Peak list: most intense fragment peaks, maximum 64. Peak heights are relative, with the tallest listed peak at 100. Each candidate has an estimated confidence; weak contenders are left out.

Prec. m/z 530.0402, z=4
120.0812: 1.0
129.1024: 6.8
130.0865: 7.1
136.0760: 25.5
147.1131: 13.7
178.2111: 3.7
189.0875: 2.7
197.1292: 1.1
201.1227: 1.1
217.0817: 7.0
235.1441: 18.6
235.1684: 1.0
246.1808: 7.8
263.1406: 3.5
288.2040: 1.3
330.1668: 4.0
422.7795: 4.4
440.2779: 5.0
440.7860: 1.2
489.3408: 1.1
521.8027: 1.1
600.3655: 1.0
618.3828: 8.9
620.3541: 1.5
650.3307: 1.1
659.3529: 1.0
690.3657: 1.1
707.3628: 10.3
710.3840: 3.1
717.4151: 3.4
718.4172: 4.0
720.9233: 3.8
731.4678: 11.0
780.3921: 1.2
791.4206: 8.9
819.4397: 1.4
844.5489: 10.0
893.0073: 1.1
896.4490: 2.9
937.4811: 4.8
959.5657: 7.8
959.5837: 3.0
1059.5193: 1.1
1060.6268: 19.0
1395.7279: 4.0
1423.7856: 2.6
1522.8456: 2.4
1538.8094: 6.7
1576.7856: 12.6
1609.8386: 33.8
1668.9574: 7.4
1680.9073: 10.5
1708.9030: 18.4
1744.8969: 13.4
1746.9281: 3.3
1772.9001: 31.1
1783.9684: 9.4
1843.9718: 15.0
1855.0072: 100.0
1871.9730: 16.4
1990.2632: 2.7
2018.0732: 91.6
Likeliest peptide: VYADLDRPLDRYPTPVVK [very strong, 99%]
Molecular formula: C97H153N25O28
Calculated mass: 2116.1317 Da
Mass error: +0.0 ppm
Bond coverage: 9 of 17
From protein: Transcription factor jun-D (LOC113505301, A0A7E5WTX8)
Protein's organism: Trichoplusia ni
Interpreted peaks: y1+ (147.1131) | y2+ (246.1808) | y8+ (959.5657) | y12++ (720.9233) | y14+ (1668.9574) | y15+ (1783.9684) | y16+ (1855.0072) | y17+ (2018.0732) | b2+ (263.1406) | b15+ (1772.9001) | b16+ (1871.9730) | y1-H2O+ (129.1024) | y1-NH3+ (130.0865) | y12-NH3+ (1423.7856) | y13-NH3+ (1538.8094) | a2+ (235.1441) | a15+ (1744.8969) | a16+ (1843.9718) | int. PV (197.1292) | Y immonium (136.0760)

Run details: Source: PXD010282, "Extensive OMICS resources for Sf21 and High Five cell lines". Organisms in this study: Spodoptera frugiperda and Trichoplusia ni. Conditions of this sample: strain: High Five; material: cells; extract: tryptic peptides, high pH reversed-phase prefractionated; method: MaxQuant Andromeda peak list, HCD FTMS. Protease used: trypsin. Charge deconvolution was applied to those fragments whose charge was readable.